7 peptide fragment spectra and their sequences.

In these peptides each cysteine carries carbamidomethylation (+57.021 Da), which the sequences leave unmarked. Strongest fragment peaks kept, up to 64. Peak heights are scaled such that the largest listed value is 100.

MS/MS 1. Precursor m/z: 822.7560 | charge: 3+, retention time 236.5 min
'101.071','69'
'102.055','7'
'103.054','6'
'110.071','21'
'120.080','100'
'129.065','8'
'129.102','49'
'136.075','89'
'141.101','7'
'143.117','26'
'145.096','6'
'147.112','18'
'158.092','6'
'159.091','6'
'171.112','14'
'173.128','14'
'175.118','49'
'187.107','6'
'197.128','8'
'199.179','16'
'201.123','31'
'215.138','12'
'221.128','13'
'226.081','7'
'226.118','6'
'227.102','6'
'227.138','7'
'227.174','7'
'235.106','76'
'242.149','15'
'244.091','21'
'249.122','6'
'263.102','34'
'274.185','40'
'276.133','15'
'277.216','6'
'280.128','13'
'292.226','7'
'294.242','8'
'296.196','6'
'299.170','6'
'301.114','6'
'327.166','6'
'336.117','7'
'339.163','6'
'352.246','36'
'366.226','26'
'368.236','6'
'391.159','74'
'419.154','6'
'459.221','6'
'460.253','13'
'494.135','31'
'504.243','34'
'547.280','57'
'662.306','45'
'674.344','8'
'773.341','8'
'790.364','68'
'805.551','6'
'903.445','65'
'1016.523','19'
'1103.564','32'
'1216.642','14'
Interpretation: DFQLIGIQDGYLSLLQDSGEVR, probability 0.99
Fragment assignments: 175.12: y1, 274.19: y2, 460.25: y4, 547.28: y5, 662.31: y6, 790.36: y7, 903.45: y8, 1016.52: y9, 1103.56: y10, 1216.64: y11, 263.10: b2, 391.16: b3, 504.24: b4, 674.34: b6, 158.09: y1-NH3, 773.34: y7-NH3, 235.11: a2, 143.12: internal IG-CO, 171.11: internal IG, 173.13: internal LS-CO, 199.18: internal LI-CO, 201.12: internal LS, 227.17: internal LI, 242.15: internal QL, 244.09: internal QD, 276.13: internal FQ, 299.17: internal GIQ, 301.11: internal QDG, 336.12: internal DGY, 101.07: Q immonium, 102.06: E immonium, 120.08: F immonium, 136.08: Y immonium

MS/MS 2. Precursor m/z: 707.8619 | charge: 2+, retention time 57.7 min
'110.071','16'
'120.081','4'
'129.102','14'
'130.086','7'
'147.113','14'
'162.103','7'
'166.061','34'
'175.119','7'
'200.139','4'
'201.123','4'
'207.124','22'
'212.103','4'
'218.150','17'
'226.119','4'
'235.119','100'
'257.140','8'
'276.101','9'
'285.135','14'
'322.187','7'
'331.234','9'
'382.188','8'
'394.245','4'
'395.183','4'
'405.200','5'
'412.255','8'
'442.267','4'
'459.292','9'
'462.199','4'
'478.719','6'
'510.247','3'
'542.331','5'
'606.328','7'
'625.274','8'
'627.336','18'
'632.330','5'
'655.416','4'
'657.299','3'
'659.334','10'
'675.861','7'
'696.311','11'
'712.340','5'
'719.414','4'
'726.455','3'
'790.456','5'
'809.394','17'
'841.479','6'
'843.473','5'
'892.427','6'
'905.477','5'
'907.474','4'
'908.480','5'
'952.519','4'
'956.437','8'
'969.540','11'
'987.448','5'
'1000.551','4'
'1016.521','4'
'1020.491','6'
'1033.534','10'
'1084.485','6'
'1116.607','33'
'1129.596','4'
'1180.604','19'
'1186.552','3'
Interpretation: PHFQDALM(ox)QLAK, probability 0.99
Fragment assignments: 147.11: y1, 218.15: y2, 331.23: y3, 459.29: y4, 606.33: y5, 719.41: y6, 790.46: y7, 905.48: y8, 1033.53: y9, 1180.60: y10, 659.33: y11 2+, 235.12: b2, 382.19: b3, 510.25: b4, 625.27: b5, 696.31: b6, 809.39: b7, 405.20: b7 2+, 956.44: b8, 478.72: b8 2+, 1084.49: b9, 129.10: y1-H2O, 130.09: y1-NH3, 200.14: y2-H2O, 201.12: y2-NH3, 442.27: y4-NH3, 542.33: y5-CH4SO, 655.42: y6-CH4SO, 726.46: y7-CH4SO, 841.48: y8-CH4SO, 969.54: y9-CH4SO, 1116.61: y10-CH4SO, 627.34: y11-CH4SO 2+, 892.43: b8-CH4SO, 1020.49: b9-CH4SO, 207.12: a2, 675.86: p-CH4SO 2+, 257.14: internal HF-CO, 276.10: internal M(ox)Q, 285.14: internal HF, 462.20: internal FQDA, 110.07: H immonium, 120.08: F immonium

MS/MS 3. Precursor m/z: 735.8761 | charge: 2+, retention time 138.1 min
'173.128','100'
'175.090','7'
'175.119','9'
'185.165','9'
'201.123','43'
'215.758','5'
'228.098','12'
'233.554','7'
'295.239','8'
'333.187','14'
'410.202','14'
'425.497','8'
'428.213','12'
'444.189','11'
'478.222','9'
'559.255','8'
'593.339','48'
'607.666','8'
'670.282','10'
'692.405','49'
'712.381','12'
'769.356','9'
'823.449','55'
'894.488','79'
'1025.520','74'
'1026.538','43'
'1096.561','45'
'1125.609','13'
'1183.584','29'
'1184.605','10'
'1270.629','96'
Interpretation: SISSAMAMVFLGTR, probability 0.99
Fragment assignments: 175.12: y1, 333.19: y3, 593.34: y5, 692.41: y6, 823.45: y7, 894.49: y8, 1025.52: y9, 1096.56: y10, 1183.58: y11, 1270.63: y12, 201.12: b2, 428.21: b5-H2O, 559.26: b6-H2O, 173.13: a2

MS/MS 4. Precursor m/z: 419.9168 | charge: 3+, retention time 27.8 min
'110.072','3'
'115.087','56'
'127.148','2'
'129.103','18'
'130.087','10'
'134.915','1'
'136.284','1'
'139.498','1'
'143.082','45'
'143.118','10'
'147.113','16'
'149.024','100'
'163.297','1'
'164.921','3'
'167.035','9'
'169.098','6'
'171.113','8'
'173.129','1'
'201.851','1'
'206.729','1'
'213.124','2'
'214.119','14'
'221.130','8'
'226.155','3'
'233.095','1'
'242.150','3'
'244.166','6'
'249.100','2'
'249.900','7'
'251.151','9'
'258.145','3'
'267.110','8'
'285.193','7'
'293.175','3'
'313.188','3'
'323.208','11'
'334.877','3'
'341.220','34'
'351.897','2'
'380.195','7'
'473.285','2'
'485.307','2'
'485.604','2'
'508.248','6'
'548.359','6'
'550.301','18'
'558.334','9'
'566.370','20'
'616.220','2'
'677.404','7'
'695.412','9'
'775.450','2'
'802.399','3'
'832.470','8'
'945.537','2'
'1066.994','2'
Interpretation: AAAVIHEPKPPK, probability 0.99
Fragment assignments: 147.11: y1, 244.17: y2, 341.22: y3, 171.11: y3 2+, 566.37: y5, 695.41: y6, 832.47: y7, 473.29: y8 2+, 558.33: y10 2+, 143.08: b2, 214.12: b3, 313.19: b4, 129.10: y1-H2O, 130.09: y1-NH3, 226.16: y2-H2O, 323.21: y3-H2O, 677.40: y6-H2O, 115.09: a2, 285.19: a4, 242.15: internal AAV, 249.10: internal HE-H2O, 251.15: internal IH, 267.11: internal HE, 380.20: internal IHE, 110.07: H immonium

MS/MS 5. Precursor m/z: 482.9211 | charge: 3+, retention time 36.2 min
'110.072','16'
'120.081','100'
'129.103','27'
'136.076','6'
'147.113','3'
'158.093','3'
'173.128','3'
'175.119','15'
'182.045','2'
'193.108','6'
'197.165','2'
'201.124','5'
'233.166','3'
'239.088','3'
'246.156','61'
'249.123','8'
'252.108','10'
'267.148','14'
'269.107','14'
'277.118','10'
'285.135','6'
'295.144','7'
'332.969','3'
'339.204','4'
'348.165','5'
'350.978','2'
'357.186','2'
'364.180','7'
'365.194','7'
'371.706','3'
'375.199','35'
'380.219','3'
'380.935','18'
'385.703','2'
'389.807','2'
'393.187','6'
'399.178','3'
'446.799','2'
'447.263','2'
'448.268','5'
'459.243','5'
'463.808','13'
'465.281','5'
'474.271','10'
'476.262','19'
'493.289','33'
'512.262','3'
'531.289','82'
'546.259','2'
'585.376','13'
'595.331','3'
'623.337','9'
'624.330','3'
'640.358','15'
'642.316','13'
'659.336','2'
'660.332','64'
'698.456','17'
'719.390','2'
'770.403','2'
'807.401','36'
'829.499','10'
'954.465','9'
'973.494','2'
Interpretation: KLNHFFEGVEAR, probability 0.99
Fragment assignments: 175.12: y1, 246.16: y2, 375.20: y3, 474.27: y4, 531.29: y5, 660.33: y6, 807.40: y7, 954.47: y8, 493.29: b4, 640.36: b5, 973.49: b8, 158.09: y1-NH3, 357.19: y3-H2O, 642.32: y6-H2O, 339.20: b3-NH3, 476.26: b4-NH3, 623.34: b5-NH3, 770.40: b6-NH3, 385.70: b6-NH3 2+, 249.12: internal FE-CO, 252.11: internal NH, 267.15: internal FF-CO, 277.12: internal FE, 285.14: internal HF, 295.14: internal FF, 365.19: internal LNH, 399.18: internal NHF, 512.26: internal LNHF, 110.07: H immonium, 120.08: F immonium

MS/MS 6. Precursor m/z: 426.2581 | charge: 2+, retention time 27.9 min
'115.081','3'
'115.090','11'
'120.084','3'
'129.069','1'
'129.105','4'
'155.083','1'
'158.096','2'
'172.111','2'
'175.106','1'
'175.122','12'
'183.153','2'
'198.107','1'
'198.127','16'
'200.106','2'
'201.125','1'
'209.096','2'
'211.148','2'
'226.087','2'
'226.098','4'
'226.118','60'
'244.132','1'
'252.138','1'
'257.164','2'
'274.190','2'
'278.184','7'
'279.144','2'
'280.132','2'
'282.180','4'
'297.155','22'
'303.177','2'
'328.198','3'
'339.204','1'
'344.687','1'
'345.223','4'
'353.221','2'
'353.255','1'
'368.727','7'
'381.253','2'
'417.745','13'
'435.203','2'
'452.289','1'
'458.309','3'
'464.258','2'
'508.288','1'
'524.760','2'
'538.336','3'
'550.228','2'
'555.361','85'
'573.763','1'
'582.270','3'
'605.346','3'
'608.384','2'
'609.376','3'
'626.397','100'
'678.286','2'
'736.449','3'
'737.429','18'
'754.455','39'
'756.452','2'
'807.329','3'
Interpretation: PQAPIAVR, probability 0.99
Fragment assignments: 274.19: y2, 345.22: y3, 458.31: y4, 555.36: y5, 278.18: y5 2+, 626.40: y6, 754.46: y7, 226.12: b2, 297.16: b3, 328.20: y3-NH3, 538.34: y5-NH3, 609.38: y6-NH3, 737.43: y7-NH3, 279.14: b3-H2O, 280.13: b3-NH3, 417.75: p-NH3 2+, 282.18: internal API, 353.22: internal APIA

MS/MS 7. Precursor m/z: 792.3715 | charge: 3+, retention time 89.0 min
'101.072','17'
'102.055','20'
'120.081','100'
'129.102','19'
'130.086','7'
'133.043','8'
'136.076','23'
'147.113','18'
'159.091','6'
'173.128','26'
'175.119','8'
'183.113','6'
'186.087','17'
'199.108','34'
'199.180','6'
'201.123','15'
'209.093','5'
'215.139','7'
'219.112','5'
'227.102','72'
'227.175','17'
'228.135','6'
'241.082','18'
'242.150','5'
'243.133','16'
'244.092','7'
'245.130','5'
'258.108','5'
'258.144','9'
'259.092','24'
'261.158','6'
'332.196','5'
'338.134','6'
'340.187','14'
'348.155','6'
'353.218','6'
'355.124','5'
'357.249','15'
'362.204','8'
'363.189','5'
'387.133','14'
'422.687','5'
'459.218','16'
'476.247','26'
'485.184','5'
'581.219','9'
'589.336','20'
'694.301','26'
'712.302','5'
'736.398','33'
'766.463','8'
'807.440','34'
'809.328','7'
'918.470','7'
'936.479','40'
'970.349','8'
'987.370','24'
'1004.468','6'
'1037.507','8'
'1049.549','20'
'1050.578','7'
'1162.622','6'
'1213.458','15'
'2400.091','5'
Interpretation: EPEENLDCPELIEAFLNSQK, probability 0.99
Fragment assignments: 147.11: y1, 362.20: y3, 476.25: y4, 589.34: y5, 736.40: y6, 807.44: y7, 936.48: y8, 1049.55: y9, 227.10: b2, 485.18: b4, 712.30: b6, 987.37: b8, 1213.46: b10, 129.10: y1-H2O, 130.09: y1-NH3, 258.14: y2-NH3, 459.22: y4-NH3, 918.47: y8-H2O, 209.09: b2-H2O, 338.13: b3-H2O, 581.22: b5-H2O, 694.30: b6-H2O, 809.33: b7-H2O, 970.35: b8-NH3, 102.06: a1, 199.11: a2, 199.18: internal LI-CO, 215.14: internal EL-CO, 219.11: internal AF, 227.18: internal LI, 228.14: internal NL, 241.08: internal EE-H2O, 243.13: internal EL, 244.09: internal EN, 259.09: internal EE, 261.16: internal FL, 332.20: internal AFL, 340.19: internal PEL, 348.16: internal EAF, 387.13: internal CPE, 101.07: Q immonium, 120.08: F immonium, 133.04: C(cam) immonium

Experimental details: organism=Homo sapiens. Ions fragmented via HCD.